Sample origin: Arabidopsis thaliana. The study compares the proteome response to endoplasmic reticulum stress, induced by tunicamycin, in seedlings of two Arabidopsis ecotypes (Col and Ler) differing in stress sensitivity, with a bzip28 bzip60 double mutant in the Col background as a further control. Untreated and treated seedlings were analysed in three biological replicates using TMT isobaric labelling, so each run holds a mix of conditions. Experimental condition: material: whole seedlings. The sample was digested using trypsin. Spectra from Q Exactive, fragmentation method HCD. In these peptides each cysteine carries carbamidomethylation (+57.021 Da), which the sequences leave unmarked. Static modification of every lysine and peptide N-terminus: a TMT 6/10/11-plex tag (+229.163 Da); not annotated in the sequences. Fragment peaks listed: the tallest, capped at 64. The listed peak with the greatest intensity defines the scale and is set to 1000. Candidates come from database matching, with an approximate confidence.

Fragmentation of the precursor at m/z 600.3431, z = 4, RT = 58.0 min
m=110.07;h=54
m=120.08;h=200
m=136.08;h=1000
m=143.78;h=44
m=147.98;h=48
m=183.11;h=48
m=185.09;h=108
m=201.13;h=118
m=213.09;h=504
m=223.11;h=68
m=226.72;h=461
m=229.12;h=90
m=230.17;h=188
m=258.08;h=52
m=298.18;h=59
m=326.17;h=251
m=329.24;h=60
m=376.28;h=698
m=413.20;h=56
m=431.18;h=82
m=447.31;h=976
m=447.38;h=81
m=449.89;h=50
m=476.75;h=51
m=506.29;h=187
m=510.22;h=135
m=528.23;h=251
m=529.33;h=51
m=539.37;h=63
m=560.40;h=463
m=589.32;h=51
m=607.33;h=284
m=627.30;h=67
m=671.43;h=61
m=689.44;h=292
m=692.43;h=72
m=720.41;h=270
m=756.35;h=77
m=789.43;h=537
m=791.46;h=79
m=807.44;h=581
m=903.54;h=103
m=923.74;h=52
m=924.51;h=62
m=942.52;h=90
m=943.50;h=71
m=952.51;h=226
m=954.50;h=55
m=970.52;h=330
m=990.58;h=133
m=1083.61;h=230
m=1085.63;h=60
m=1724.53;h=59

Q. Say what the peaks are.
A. 120.08: Imm-F, 136.08: Imm-Y, 183.11: internal LS-18, 185.09: internal PD-28, 201.13: internal LS, 213.09: internal PD, 229.12: internal DL, 230.17: intact tag, 326.17: internal LPD, 376.28: y1, 413.20: internal PDLS, 431.18: internal DLSD, 447.31: y2, 506.29: b2, 528.23: internal PDLSD, 560.40: y3, 589.32: b3-18, 607.33: b3, 627.30: internal PDLSDV, 671.43: y4-18, 689.44: y4, 692.43: a4, 720.41: b4, 789.43: b5-18, 807.44: b5, 903.54: y6, 942.52: a6, 952.51: b6-18, 970.52: b6, 990.58: y7, 1083.61: b7, 1085.63: y8-18

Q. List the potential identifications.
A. FETLSYLPDLSDVELAK (very high)

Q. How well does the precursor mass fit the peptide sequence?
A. We calculate m/z 600.3344, so the error is +14.5 ppm.